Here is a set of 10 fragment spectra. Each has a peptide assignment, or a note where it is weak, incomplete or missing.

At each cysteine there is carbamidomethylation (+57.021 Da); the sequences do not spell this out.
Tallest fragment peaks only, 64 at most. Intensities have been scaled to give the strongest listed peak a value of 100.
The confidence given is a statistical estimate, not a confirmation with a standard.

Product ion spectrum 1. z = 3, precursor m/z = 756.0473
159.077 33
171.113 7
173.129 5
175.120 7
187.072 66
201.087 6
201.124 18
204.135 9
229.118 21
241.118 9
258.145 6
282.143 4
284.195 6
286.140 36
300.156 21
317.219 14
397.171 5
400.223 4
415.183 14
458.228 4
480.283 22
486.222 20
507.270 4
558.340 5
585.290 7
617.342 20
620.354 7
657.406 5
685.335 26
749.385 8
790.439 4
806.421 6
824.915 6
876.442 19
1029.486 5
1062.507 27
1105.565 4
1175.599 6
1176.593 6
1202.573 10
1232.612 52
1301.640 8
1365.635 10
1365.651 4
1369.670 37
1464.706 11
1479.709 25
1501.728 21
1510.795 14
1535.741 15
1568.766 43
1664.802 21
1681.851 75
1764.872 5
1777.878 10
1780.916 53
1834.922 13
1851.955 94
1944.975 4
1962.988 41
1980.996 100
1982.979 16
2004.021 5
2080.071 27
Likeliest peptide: DAVEAVLAQHGLADCVHYLGK (very high)
Elemental formula: C99H156N28O31S; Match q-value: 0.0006
Marked peaks:
204.14 y2
317.22 y3
480.28 y4
617.34 y5
876.44 y7
1062.51 y9
1175.60 y10
1232.61 y11
1369.67 y12
685.34 y12++
1568.77 y14
1681.85 y15
1780.92 y16
1851.96 y17
1981.00 y18
2080.07 y19
187.07 b2
286.14 b3
415.18 b4
486.22 b5
585.29 b6
1479.71 y13-H2O
1834.92 y17-NH3
1962.99 y18-H2O
397.17 b4-H2O
159.08 a2
258.15 a3
458.23 a5
171.11 internal AV
201.09 internal EA
201.12 internal VE-CO
229.12 internal VE
282.14 internal AVE-H2O
284.20 internal AVL
300.16 internal AVE
1176.59 y10 isotope

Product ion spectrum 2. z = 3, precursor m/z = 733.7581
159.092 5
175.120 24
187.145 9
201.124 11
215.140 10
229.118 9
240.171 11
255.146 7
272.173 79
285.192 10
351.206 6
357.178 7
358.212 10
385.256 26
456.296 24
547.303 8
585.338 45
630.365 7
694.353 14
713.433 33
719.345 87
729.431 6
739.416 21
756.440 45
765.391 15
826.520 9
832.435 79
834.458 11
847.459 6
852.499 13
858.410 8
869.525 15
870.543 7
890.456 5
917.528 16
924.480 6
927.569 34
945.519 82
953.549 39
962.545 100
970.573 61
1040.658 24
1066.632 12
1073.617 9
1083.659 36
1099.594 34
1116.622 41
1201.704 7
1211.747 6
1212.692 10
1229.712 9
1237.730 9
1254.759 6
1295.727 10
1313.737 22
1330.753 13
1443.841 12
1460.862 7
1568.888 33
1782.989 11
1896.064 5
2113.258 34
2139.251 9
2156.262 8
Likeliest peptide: FGGGLVVAGIVIYYMLKKTIG (low)
Marked peaks:
953.55 y8
1116.62 y9
1229.71 y10
630.37 b7
970.57 b11
1083.66 b12
201.12 y4-NH3++
1099.59 y9-NH3
1212.69 y10-NH3

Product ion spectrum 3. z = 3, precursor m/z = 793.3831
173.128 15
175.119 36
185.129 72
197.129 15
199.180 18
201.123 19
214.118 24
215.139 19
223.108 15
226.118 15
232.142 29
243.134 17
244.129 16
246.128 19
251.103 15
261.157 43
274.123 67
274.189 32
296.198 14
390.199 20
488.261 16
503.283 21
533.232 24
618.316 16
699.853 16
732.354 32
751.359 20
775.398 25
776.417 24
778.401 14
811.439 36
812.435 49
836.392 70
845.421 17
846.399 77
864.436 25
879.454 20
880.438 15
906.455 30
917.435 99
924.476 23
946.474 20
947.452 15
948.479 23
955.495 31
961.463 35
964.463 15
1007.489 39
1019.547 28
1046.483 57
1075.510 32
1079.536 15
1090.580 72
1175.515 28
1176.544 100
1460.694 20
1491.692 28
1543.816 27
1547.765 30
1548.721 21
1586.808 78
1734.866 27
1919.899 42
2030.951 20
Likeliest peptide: LCLSGSNVSGNITETVEEHFGK (high)
Elemental formula: C100H160N28O37S; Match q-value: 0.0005
Marked peaks:
488.26 y4
845.42 y7
946.47 y8
1075.51 y9
1176.54 y10
1460.69 y13
274.12 b2
246.13 a2

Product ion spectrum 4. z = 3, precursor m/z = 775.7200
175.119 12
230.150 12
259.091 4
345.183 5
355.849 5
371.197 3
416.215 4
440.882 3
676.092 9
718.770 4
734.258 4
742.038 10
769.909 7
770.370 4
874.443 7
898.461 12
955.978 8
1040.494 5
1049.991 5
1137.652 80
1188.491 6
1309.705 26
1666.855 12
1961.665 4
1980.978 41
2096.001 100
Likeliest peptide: TKDANEEIDGDARPVTSHLTR (high)
Elemental formula: C95H157N31O37; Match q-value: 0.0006
Marked peaks:
175.12 y1
1137.65 y10
1309.71 y12
1666.86 y15
898.46 y16++
1980.98 y18
2096.00 y19
742.04 y20+++
230.15 b2
345.18 b3
416.22 b4
1188.49 b11
259.09 internal EE

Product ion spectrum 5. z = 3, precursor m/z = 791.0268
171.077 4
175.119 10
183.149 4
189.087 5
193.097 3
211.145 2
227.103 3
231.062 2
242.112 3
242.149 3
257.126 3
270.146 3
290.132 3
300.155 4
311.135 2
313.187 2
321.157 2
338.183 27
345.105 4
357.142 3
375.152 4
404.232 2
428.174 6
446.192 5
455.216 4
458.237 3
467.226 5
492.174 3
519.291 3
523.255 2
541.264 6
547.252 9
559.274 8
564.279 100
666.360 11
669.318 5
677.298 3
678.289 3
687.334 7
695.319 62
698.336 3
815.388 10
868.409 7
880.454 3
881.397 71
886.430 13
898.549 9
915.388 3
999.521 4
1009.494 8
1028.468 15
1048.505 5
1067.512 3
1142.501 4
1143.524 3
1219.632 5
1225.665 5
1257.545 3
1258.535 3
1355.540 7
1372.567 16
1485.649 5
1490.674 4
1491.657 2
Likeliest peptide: TSADALQQAIDDNFWMPEYR (very high)
Elemental formula: C104H151N27O35S; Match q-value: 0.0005
Marked peaks:
175.12 y1
338.18 y2
467.23 y3
564.28 y4
695.32 y5
881.40 y6
1028.47 y7
1142.50 y8
1257.55 y9
1372.57 y10
1485.65 y11
189.09 b2
375.15 b4
446.19 b5
559.27 b6
687.33 b7
815.39 b8
886.43 b9
999.52 b10
1490.67 b14
321.16 y2-NH3
547.25 y4-NH3
678.29 y5-NH3
1355.54 y10-NH3
171.08 b2-H2O
242.11 b3-H2O
357.14 b4-H2O
428.17 b5-H2O
541.26 b6-H2O
669.32 b7-H2O
227.10 internal PE
231.06 internal DD
242.15 internal LQ
257.13 internal QQ
300.16 internal DAL
313.19 internal ALQ
345.11 internal DDN
492.17 internal DDNF

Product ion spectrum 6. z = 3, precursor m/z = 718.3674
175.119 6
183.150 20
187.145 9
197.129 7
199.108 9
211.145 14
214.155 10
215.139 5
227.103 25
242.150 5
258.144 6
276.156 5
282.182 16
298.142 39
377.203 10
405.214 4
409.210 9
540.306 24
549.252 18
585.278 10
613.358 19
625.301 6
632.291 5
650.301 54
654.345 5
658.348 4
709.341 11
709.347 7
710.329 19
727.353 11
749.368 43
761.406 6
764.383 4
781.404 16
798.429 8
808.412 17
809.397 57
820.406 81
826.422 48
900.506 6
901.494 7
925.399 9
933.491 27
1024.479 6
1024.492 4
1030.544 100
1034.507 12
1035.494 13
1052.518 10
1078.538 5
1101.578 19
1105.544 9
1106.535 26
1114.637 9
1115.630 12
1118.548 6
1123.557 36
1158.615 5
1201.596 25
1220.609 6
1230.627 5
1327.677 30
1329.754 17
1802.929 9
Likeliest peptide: QIYQHGVPEAPLAVTGDTEK (very high)
Elemental formula: C95H149N25O32; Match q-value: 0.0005
Marked peaks:
276.16 y2
377.20 y3
549.25 y5
650.30 y6
749.37 y7
820.41 y8
933.49 y9
1030.54 y10
1101.58 y11
1230.63 y12
1327.68 y13
242.15 b2
405.21 b3
727.35 b6
826.42 b7
1052.52 b9
1123.56 b10
1220.61 b11
258.14 y2-H2O
632.29 y6-H2O
709.34 b6-H2O
710.33 b6-NH3
808.41 b7-H2O
809.40 b7-NH3
1034.51 b9-H2O
1035.49 b9-NH3
1105.54 b10-H2O
1106.54 b10-NH3
658.35 b12-H2O++
214.16 a2
798.43 a7
183.15 internal PL-CO
197.13 internal VP
199.11 internal PE-CO
211.15 internal PL
227.10 internal PE
282.18 internal APL
298.14 internal PEA

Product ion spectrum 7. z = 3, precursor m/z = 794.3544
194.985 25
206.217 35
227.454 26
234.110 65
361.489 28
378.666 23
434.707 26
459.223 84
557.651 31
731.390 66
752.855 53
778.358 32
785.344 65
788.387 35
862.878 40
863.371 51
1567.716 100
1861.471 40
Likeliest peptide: KSDDAPAQSEDHTNVEPTPGATN (low)
Marked peaks:
234.11 y2
459.22 y5
862.88 b16++

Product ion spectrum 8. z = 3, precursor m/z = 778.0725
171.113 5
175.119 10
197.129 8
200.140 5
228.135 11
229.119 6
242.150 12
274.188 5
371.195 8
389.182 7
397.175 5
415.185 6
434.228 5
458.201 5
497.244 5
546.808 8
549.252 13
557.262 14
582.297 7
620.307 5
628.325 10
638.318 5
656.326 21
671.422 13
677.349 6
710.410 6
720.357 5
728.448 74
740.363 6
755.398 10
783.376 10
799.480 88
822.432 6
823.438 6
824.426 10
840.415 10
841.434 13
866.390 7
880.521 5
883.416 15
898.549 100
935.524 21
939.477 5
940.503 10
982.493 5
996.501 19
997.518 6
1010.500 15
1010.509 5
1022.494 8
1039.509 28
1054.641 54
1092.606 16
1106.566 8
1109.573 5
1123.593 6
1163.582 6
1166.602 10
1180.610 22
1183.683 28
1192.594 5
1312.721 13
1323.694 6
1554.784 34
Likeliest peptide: NKVEEQLVGENPDGLLEAIHK (high)
Elemental formula: C101H166N28O35; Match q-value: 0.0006
Marked peaks:
710.41 y6
880.52 y8
1092.61 y10
546.81 y10++
1109.57 y20++
841.43 b7
940.50 b8
997.52 b9
582.30 b5-H2O
823.44 b7-H2O
824.43 b7-NH3
1166.60 prec++

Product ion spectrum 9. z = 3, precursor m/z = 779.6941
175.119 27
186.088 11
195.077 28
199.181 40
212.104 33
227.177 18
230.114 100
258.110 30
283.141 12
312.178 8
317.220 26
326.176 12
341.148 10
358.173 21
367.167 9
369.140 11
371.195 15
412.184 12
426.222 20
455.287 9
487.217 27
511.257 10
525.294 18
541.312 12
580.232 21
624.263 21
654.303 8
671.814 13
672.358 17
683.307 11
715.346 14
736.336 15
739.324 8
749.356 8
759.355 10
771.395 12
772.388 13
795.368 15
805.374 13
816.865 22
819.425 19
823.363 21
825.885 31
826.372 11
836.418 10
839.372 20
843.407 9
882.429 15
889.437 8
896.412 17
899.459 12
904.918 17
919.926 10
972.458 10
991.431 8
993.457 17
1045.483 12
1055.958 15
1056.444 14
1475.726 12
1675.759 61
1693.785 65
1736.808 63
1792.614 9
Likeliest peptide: AASEAVKDAANSCDQFFVNHR (very high)
Elemental formula: C98H149N31O34S; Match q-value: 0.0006
Marked peaks:
175.12 y1
312.18 y2
426.22 y3
525.29 y4
672.36 y5
819.43 y6
904.92 y15++
230.11 b3
772.39 b8
1045.48 y8-NH3
739.32 y12-NH3++
212.10 b3-H2O
341.15 b4-H2O
412.18 b5-H2O
511.26 b6-H2O
258.11 internal DAA

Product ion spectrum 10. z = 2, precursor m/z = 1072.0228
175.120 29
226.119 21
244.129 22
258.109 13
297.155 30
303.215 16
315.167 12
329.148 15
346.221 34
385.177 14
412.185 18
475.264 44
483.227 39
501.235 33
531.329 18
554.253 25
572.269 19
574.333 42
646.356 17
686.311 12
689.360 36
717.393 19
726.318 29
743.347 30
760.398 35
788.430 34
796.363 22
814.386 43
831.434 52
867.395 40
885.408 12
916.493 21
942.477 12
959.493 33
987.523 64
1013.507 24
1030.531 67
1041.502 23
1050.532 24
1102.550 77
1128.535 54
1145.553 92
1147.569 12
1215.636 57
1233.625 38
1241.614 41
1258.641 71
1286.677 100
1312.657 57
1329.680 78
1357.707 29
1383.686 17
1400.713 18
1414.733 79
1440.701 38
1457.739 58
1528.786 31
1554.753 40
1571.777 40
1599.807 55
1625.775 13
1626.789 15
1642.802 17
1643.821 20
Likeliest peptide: TAQGTETARTLQAQFGDGYK (low)
Marked peaks:
686.31 y6
814.39 y7
885.41 y8
1383.69 y12
1258.64 b12
1329.68 b13
1457.74 b14
796.36 y7-H2O
867.40 y8-H2O
1241.61 b12-NH3
1312.66 b13-NH3
1440.70 b14-NH3
1643.82 b16-H2O

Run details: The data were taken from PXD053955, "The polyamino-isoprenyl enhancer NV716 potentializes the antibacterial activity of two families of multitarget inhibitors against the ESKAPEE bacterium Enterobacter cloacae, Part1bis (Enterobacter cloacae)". Organism of origin: Enterobacter cloacae. The enzyme used for digestion was trypsin. Data were collected on Q Exactive Plus. Processing: isotope clusters collapsed and converted to charge 1; other peaks left as measured.